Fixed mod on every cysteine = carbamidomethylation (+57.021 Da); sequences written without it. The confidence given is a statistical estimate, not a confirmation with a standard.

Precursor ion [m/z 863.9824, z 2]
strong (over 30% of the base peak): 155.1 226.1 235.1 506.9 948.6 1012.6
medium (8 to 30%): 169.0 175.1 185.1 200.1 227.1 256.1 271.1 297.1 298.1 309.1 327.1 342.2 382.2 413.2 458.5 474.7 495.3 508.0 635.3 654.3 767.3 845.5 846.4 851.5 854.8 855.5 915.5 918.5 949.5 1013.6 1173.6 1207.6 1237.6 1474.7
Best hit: no reliable match

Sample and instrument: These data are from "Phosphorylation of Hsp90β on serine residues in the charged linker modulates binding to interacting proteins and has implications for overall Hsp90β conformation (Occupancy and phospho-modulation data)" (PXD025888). Species sampled: Homo sapiens. MS instrument: Orbitrap Fusion. Fragment m/z values are accurate only to about 0.5.